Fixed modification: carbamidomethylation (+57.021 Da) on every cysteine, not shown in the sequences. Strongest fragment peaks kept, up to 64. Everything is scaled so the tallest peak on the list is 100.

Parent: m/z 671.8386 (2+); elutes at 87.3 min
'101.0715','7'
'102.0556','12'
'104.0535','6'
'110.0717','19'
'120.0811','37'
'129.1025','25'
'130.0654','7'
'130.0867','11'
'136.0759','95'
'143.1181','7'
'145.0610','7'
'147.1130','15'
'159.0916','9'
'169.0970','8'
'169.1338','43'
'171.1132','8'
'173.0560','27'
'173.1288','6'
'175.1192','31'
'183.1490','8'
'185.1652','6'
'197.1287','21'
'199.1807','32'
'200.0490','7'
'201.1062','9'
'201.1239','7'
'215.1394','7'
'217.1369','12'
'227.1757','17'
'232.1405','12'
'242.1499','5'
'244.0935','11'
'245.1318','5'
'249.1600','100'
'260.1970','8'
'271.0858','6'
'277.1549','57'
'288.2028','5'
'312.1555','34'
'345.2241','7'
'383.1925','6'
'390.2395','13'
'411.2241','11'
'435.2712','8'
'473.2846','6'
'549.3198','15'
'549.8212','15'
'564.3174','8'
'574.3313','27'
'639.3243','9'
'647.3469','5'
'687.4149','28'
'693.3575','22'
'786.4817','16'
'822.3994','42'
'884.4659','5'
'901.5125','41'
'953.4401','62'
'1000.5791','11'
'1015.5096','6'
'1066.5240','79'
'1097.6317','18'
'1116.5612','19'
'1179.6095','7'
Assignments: y1 +R = 175.12 | y2 +I = 288.20 | y3 +F = 435.27 | y4 +E = 564.32 | y5 +E = 693.36 | y6 +E = 822.40 | y7 +M = 953.44 | y8 +L = 1066.52 | y9 +L = 1179.61 | b2 +YL = 277.15 | b3 +L = 390.24 | a2 = 249.16 | int LL-28 = 199.18 | int LM-28 = 217.14 | int LL = 227.18 | int LM = 245.13 | imm(E) = 102.06 | imm(M) = 104.05 | imm(F) = 120.08 | imm(Y) = 136.08
Peptide call: YLLMEEEFIR - very high, 99%
Modifications: none | Formula: C62H95N13O18S | Calculated mass: 1341.6639 Da | Matched intensity: 53% | From protein: 26S proteasome regulatory subunit 4 (PSMC1, P62191) | Protein positions: 71-80 | Taxon: Homo sapiens | Precursor neutral mass: 1341.663 Da | Order not fixed by the main ion series: none

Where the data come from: Sample organism: Homo sapiens. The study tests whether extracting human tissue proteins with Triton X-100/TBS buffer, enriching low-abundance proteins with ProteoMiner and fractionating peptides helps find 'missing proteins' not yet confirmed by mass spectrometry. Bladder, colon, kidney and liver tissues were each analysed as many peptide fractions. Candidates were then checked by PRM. Recorded for this sample: material: bladder tissue; method: LC-MS/MS, Q Exactive HF. Peptide fragmentation: HCD.